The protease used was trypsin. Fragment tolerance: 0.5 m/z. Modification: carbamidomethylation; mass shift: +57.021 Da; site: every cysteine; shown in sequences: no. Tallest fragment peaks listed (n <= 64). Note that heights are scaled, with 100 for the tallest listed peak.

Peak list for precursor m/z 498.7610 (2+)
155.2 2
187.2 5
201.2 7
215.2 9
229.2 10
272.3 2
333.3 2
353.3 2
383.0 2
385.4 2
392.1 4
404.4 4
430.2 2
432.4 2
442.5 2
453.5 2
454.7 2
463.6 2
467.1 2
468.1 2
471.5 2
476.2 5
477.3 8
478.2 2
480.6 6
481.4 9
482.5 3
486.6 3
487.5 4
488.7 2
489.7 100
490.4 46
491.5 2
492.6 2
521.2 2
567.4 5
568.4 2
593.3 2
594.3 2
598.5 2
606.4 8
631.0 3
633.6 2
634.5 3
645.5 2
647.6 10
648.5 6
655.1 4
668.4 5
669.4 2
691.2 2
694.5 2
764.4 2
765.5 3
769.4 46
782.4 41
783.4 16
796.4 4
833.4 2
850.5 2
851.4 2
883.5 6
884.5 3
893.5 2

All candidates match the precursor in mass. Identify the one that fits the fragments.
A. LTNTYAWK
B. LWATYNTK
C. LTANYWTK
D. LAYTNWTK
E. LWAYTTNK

A fits best. b and y ions matched: 12 for A, 3 for B, 6 for C, 3 for D and 4 for E.

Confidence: 0.99
Fragment assignments:
187.2	a2
215.2	b2
333.3	y2
404.4	y3
430.2	b4
489.7	precursor-H2O^2+
567.4	y4
568.4	y4 isotope
668.4	y5
669.4	y5 isotope
764.4	y6-H2O
765.5	y6-NH3
782.4	y6
783.4	y6 isotope
833.4	b7-NH3
850.5	b7
883.5	y7
884.5	y7 isotope